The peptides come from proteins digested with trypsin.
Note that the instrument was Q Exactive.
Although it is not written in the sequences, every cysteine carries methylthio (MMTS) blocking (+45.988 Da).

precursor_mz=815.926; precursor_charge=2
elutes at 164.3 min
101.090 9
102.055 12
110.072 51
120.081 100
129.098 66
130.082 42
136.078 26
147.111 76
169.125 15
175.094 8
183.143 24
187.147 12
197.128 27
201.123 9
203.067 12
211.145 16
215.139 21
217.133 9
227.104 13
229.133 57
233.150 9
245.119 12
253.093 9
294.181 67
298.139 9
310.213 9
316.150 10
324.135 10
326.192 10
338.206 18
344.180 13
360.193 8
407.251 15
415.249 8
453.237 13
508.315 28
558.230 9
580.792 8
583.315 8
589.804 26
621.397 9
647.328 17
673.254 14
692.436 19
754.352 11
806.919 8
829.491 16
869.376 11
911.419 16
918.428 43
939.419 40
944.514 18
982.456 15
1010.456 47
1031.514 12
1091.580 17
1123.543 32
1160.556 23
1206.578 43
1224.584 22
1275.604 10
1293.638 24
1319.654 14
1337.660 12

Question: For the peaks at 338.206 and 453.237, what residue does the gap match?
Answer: A difference of 115.031 is observed; it matches aspartate (D), residue mass 115.027.

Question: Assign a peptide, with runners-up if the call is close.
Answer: (pyro)-QIIDSFDHAITLFK [high]

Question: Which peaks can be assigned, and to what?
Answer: {"immonium H": 110.072, "immonium F": 120.081, "y1": 147.111, "a2": 197.128, "int. DS": 203.067, "int. IT": 215.139, "int. DH": 253.093, "y2": 294.181, "int. IDS-H2O": 298.139, "a3": 310.213, "int. IDS": 316.150, "b3": 338.206, "y7²⁺": 415.249, "b4": 453.237, "y4": 508.315, "y10²⁺": 589.804, "y5": 621.397, "y11²⁺": 647.328, "y6": 692.436, "precursor-H2O²⁺": 806.919, "y7": 829.491, "a8": 911.419, "b8": 939.419, "y8": 944.514, "a9": 982.456, "b9": 1010.456, "y9": 1091.580, "b10": 1123.543, "b11-H2O": 1206.578, "b11": 1224.584, "y11": 1293.638, "b12-H2O": 1319.654, "b12": 1337.660}

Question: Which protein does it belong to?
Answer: 6-carboxy-5,6,7,8-tetrahydropterin synthase (APU83_06465, A0A5T0Z7E3), residues 61 to 74; number of other genes with the same peptide: 8.